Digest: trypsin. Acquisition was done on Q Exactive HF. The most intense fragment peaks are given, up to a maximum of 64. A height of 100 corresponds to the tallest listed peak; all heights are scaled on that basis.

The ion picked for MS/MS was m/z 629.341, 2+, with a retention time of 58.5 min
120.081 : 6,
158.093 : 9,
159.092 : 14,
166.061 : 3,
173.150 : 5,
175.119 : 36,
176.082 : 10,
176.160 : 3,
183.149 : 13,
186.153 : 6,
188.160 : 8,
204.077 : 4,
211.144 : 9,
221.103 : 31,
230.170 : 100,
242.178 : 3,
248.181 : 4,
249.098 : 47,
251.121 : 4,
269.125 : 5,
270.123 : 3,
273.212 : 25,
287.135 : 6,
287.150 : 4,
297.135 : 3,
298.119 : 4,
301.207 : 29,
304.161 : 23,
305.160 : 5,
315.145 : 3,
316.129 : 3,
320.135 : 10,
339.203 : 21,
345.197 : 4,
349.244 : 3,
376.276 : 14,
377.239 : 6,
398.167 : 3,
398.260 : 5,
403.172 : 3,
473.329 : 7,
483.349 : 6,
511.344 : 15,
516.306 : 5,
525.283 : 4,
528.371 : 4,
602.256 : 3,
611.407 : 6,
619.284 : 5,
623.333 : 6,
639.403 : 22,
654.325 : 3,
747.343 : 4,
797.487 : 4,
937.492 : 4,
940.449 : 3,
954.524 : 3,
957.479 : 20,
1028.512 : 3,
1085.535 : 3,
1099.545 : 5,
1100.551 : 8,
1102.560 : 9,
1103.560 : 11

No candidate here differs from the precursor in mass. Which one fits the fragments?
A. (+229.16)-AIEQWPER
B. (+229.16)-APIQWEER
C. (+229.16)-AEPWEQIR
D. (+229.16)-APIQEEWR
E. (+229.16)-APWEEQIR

The answer is B. Tally of matched b and y ions: 5 for A, 10 for B, 3 for C, 8 for D and 4 for E.

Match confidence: 99%
Assignments:
158.093 → y1-17
159.092 → imm W
175.119 → y1
230.170 → intact tag
273.212 → a1
287.135 → y2-17
301.207 → b1
304.161 → y2
339.203 → PIQ internal
398.260 → b2
483.349 → a3
511.344 → b3
525.283 → PIQW internal
602.256 → y4-17
611.407 → a4
619.284 → y4
639.403 → b4
654.325 → PIQWE internal
747.343 → y5
937.492 → b6-17
940.449 → y7-17
954.524 → b6
957.479 → y7